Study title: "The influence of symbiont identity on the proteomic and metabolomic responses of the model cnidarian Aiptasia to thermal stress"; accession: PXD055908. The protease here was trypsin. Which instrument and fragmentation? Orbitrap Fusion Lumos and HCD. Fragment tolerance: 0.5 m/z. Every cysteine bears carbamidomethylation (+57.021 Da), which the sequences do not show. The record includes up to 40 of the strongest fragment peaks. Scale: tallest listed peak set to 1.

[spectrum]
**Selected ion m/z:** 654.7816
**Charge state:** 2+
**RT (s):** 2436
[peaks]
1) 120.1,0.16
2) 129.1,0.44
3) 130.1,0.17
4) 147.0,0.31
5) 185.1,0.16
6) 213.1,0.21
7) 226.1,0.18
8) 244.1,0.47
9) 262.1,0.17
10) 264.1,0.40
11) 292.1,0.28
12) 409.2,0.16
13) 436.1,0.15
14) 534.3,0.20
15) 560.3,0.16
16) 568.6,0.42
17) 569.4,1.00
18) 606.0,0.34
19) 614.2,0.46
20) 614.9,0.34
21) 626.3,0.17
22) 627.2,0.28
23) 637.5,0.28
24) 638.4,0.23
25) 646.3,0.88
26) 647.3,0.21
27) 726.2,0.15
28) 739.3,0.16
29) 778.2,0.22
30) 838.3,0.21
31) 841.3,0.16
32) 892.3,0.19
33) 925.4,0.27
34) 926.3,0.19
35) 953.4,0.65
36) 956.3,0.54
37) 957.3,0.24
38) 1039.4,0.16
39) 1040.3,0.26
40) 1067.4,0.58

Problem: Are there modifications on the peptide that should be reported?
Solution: No, there is none to report.

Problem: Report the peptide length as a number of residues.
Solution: Residues: 11.

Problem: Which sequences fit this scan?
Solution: GNPDFDNICEK
P(correct): 0.99

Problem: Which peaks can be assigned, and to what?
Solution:
569.4 → y9^2+
129.1 → y1-H2O
147.0 → y1
925.4 → y7
1040.3 → y8
778.2 → y6
926.3 → y7 isotope
626.3 → y10^2+
560.3 → y9-H2O^2+
120.1 → immonium F
436.1 → y3

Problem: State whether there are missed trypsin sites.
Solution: Zero.

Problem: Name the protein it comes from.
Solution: Arginine kinase (A0A913WVJ4), residues 296 to 306.